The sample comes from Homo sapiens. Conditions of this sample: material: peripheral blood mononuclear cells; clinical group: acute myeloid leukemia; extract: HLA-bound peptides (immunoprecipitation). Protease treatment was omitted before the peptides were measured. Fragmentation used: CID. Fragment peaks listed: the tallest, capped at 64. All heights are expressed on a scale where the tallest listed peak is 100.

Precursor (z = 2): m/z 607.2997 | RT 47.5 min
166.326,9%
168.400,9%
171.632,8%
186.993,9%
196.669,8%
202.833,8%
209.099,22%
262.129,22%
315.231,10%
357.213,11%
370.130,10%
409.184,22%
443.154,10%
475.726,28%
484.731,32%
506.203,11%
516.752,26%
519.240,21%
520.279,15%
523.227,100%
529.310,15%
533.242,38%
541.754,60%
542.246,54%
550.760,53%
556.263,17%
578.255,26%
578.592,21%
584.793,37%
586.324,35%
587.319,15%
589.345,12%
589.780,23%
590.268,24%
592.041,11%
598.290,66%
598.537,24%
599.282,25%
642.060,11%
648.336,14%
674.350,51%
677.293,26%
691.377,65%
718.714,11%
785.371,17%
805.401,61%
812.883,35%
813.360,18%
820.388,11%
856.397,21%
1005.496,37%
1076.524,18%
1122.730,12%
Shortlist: {"HAAENPGKYNI": "99%"}
Formula: C53H80N16O17
Calculated monoisotopic mass: 1212.5887 Da
Cleavages seen: 8 of 10
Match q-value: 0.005
Protein match: Heterogeneous nuclear ribonucleoprotein U (HNRNPU, Q00839)
Taxon: Homo sapiens
Observed mass: 1212.585 Da
Residues the ladder does not order: A3-E4, P6-G7
Matched peaks:
209.099  b2
262.129  b3-H2O
409.184  b4
475.726  b9-H2O 2+
484.731  b9 2+
506.203  b5-NH3
520.279  y4-NH3
523.227  b5
533.242  b10-NH3 2+
541.754  b10 2+
598.290  p-H2O 2+
674.350  y6-NH3
677.293  b7
691.377  y6
805.401  b8
1005.496  y9
1076.524  y10